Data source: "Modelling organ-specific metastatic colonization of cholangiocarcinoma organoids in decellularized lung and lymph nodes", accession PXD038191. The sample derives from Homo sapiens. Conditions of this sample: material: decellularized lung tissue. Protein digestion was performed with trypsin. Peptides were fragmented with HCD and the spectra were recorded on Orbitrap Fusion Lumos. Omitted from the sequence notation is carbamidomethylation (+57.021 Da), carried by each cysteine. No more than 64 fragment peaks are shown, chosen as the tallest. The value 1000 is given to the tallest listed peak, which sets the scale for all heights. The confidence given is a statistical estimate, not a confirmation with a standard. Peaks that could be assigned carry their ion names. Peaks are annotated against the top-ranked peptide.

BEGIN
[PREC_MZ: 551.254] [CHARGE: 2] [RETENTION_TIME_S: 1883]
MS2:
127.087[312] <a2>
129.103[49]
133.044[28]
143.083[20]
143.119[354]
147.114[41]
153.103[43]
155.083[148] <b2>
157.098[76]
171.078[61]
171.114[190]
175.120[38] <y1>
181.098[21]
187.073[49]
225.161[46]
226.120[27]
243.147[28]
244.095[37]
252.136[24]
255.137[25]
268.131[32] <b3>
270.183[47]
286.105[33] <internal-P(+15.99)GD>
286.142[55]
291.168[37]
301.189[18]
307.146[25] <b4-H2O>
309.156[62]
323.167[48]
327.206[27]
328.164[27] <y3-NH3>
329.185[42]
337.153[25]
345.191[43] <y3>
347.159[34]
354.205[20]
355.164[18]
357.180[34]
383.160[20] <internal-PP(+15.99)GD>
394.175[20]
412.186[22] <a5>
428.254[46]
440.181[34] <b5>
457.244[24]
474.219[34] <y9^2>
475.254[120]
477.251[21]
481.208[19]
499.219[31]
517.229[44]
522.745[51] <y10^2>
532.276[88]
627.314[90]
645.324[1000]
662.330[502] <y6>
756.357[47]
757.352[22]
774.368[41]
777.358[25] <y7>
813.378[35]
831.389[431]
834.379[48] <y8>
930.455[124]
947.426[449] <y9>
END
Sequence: GPP(+15.99)GDP(+15.99)GFP(+15.99)GR
ID confidence: favoured